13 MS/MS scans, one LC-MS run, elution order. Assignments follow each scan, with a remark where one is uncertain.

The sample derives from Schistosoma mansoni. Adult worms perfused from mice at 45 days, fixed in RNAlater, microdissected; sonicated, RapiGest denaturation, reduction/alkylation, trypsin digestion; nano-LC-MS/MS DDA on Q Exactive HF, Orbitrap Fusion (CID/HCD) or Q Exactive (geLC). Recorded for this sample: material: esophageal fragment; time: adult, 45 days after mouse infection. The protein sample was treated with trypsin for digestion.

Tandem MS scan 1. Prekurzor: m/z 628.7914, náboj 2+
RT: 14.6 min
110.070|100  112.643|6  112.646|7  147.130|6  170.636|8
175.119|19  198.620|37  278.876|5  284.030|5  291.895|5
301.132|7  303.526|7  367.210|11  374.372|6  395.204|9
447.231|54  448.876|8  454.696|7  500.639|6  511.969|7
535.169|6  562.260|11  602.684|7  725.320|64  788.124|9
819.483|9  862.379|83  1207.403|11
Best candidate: TGVHHYN(+0.98)GTNR - very high, 98%
Labelled peaks:
110.070  H immonium
862.379  y7
725.320  y6
447.231  y4
175.119  y1
562.260  y5
367.210  a4
395.204  b4
301.132  int. HY

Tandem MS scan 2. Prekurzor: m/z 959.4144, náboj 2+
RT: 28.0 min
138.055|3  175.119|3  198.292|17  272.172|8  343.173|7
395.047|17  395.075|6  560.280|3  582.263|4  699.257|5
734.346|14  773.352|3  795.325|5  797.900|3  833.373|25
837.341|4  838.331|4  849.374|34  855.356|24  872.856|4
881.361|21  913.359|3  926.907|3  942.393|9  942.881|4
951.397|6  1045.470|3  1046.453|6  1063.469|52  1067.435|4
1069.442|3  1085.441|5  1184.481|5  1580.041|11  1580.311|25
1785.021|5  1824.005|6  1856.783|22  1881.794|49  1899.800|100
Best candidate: RGEVYEDVDGSESSNPR plus a sodium ion in place of a proton (+21.982 Da), site not determined - high, 90%
Labelled peaks:
1063.469  b9
849.374  b7
855.356  y8
881.361  y16++
734.346  b6
272.172  y2
343.173  b3
1046.453  b9-NH3
1184.481  y11
872.856  y16-NH3++
837.341  y8-H2O
838.331  y8-NH3
560.280  y5
175.119  y1

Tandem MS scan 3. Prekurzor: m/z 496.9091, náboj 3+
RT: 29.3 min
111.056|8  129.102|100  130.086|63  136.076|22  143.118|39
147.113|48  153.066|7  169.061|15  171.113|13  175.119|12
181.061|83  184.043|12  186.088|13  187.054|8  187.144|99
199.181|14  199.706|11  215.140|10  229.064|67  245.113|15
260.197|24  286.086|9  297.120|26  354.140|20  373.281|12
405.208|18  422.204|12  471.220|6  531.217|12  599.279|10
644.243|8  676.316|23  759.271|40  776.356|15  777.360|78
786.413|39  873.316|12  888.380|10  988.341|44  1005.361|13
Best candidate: MN(-17.03)GSRDDNDKLLK - moderate, 70%
Labelled peaks:
129.102  y1-H2O
187.144  y3++
229.064  b2
130.086  y1-NH3
147.113  y1
988.341  b9
759.271  b7
260.197  y2
373.281  y3
873.316  b8
286.086  b3
644.243  b6

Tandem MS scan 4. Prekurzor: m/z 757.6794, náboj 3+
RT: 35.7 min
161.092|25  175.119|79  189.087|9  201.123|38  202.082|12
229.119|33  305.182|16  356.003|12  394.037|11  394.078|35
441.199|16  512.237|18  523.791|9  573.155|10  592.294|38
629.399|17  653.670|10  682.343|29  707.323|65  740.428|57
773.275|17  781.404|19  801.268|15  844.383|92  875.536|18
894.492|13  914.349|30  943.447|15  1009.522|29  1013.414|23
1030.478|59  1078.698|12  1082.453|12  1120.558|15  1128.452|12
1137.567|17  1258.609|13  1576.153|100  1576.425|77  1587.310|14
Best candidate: VEDC(+57.02)C(+57.02)HLVNISVHDGTESAK selected as M+1 - moderate, 80%; VEDC(+57.02)C(+57.02)HLVN(+0.98)ISVHDGTESAK - very low, 15%
Deamidation and a 13C precursor both add about 1 Da.
Labelled peaks, taking the likeliest candidate:
844.383  y8
707.323  y7
1030.478  y10
592.294  y6
201.123  a2
229.119  b2
914.349  b7
1013.414  b8
773.275  a6
305.182  y3
801.268  b6
943.447  y9
573.155  int. DC(+57.02)C(+57.02)H

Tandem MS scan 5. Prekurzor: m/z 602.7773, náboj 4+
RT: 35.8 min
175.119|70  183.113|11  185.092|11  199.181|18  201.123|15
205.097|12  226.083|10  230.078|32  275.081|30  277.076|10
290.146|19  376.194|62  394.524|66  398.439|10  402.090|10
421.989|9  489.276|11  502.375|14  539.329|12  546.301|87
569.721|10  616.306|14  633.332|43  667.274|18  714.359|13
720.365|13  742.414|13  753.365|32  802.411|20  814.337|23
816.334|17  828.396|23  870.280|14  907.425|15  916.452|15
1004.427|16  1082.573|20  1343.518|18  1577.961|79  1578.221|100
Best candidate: FGLSNHC(+57.02)TSPHTFSNSSGINSR selected as M+1 - high, 90%
Labelled peaks:
546.301  y5
175.119  y1
376.194  y3
633.332  y6
1004.427  b9
616.306  y6-NH3
720.365  y7
205.097  b2
489.276  y4

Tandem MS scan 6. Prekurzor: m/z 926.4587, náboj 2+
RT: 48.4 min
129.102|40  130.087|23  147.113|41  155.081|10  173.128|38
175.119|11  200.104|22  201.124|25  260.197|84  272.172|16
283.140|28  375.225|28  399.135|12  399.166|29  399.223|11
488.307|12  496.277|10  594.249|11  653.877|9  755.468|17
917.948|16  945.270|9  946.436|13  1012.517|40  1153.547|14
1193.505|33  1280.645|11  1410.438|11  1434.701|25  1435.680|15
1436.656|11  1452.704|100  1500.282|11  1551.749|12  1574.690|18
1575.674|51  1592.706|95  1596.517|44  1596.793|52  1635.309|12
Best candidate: QATVGDNNTSSPGILDLK with a sodium ion in place of a proton (+21.982 Da); the site is not settled - high, 90%
Labelled peaks:
1452.704  y14
1592.706  b16
260.197  y2
1575.674  b16-NH3
147.113  y1
129.102  y1-H2O
173.128  int. TV-CO
375.225  y3
283.140  b3-H2O
1434.701  y14-H2O
201.124  int. TV
130.087  y1-NH3
200.104  b2
1574.690  b16-H2O
755.468  y7
917.948  precursor-NH3++
1435.680  y14-NH3
488.307  y4
1551.749  y15
399.223  int. GILD
594.249  b6
496.277  int. PGILD
155.081  int. PG

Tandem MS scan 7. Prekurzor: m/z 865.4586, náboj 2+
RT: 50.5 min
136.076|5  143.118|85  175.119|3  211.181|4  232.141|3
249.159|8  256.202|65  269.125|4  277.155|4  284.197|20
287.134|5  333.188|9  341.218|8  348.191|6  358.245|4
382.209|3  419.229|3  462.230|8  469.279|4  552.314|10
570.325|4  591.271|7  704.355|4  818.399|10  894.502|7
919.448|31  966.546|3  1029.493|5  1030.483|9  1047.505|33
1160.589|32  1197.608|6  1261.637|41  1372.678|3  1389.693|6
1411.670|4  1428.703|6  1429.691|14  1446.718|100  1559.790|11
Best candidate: (+57.02)-ILGQTLQTNLEETGR - moderate, 65%
Labelled peaks:
1446.718  y13
143.118  a1
256.202  a2
1261.637  y11
1047.505  y9
1160.589  y10
919.448  y8
284.197  b2
1429.691  y13-NH3
1559.790  y14
552.314  b5-H2O
818.399  y7
333.188  y3
1030.483  y9-NH3
341.218  b3
462.230  y4
591.271  y5
894.502  b8-H2O
1428.703  y13-H2O
1389.693  y12
1029.493  y9-H2O
287.134  int. GQT
704.355  y6
570.325  b5
469.279  b4
269.125  int. GQT-H2O
232.141  y2
1372.678  y12-NH3
175.119  y1

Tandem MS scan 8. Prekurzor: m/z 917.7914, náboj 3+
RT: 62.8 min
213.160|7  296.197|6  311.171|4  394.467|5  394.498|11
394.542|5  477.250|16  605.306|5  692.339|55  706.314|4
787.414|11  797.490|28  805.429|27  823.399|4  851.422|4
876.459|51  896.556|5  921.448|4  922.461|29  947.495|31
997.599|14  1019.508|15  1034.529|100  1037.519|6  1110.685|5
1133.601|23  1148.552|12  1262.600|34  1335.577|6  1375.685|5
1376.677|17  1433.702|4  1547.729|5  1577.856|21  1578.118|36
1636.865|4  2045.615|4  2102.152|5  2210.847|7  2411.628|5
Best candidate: VLTVEDH(+57.02)APEGGIGDAVSAALSQC(+57.02)GIK - moderate, 65%
Labelled peaks:
1034.529  y10
692.339  y6
876.459  y8
1262.600  b12
947.495  y9
922.461  b8
805.429  y7
1133.601  y11
1376.677  y14
477.250  y4
1019.508  b9
1148.552  b10
787.414  y7-H2O
213.160  b2
296.197  b3-H2O
605.306  y5
1375.685  b13
1547.729  b15
851.422  b7

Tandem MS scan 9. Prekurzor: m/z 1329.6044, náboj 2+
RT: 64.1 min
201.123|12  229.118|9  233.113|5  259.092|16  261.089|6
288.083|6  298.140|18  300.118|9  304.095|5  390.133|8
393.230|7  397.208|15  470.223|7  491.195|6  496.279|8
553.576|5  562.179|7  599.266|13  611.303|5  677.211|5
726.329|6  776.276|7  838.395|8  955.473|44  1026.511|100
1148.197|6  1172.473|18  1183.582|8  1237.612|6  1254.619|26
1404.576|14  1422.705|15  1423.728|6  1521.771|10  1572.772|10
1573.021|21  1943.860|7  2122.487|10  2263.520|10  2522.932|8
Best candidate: EVPSN(+0.98)GLEKEVAPAEVVDDGMEEVD - moderate, 80%
Labelled peaks:
955.473  b9
1254.619  b12
298.140  int. PAE
1422.705  b14
397.208  int. EVAP
1404.576  y13
599.266  int. PSN(+0.98)GLE
201.123  a2
229.118  b2
300.118  int. PSN(+0.98)
390.133  int. MEE
1183.582  b11
496.279  int. PAEVV
1943.860  y18-NH3
776.276  y7-H2O
470.223  int. PSN(+0.98)GL
288.083  int. DDG
491.195  y4
611.303  int. PAEVVD
233.113  y2
304.095  int. DGM

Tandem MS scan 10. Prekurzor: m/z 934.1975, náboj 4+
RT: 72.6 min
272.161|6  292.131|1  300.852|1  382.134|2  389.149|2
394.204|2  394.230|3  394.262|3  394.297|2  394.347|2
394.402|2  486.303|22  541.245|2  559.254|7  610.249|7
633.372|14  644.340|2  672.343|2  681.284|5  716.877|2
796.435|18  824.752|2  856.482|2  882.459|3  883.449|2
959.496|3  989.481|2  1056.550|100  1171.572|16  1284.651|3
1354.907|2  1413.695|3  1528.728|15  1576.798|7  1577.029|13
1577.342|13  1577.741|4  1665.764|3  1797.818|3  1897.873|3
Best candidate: VATPESDIDRFPYELTYAHDELDPYYFPTLR - high, 90%
Labelled peaks:
1056.550  y8
486.303  y4
796.435  y6
1171.572  y9
1528.728  y12
633.372  y5
272.161  b3
1413.695  y11
1284.651  y10
959.496  y7
1665.764  y13
382.134  int. HDE

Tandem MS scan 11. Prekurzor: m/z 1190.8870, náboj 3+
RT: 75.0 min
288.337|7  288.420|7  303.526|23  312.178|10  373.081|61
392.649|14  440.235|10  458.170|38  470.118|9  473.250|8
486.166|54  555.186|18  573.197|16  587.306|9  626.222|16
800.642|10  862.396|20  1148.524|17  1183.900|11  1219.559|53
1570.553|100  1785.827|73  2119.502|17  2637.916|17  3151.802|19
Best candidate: C(+57.02)DN(-17.03)LSADGASVIGLQMGLPQNQVASQAGMSFGAHR - low, 40%
Labelled peaks:
1785.827  b18
373.081  b3
486.166  b4
1219.559  y12
458.170  a4
862.396  y8
555.186  b5-H2O
1148.524  y11
573.197  b5
626.222  b6-H2O
312.178  y2
440.235  y4
587.306  y5

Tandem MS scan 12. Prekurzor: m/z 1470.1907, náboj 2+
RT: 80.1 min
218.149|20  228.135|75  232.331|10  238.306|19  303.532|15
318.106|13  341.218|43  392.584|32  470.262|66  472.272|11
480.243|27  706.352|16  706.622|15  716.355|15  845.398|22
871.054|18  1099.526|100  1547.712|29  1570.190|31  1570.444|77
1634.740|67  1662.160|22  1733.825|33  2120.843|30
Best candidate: (+57.02)-GILEYTEDEVVSSDFVGSTSSSIFDAK - low, 40%
Labelled peaks:
1099.526  y11
228.135  b2
1634.740  y16
470.262  b4
341.218  b3
1733.825  y17
1547.712  y15
480.243  y4
845.398  b7-H2O
218.149  y2
716.355  b6-H2O

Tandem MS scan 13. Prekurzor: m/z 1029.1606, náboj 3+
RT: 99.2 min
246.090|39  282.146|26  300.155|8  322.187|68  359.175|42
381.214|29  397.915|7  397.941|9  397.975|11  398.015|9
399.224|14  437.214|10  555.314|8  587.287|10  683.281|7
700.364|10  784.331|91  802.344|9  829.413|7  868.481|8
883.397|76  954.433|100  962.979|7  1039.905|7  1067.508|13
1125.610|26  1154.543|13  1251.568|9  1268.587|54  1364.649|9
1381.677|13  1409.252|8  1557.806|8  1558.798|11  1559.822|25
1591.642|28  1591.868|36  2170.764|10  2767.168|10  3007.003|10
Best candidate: M(+15.99)NLIDLEDDTIDAEVLNSLAVTMDDFR selected as M+1 - high, 85%; M(+15.99)N(+0.98)LIDLEDDTIDAEVLNSLAVTMDDFR - very low, 5%
Deamidation and a 13C precursor both add about 1 Da.
Labelled peaks, taking the likeliest candidate:
954.433  y8
784.331  y6
883.397  y7
322.187  y2
1268.587  y11
1067.508  y9
1381.677  y12
1154.543  y10
437.214  y3
1364.649  y12-NH3
1251.568  y11-NH3
300.155  int. IDA
683.281  y5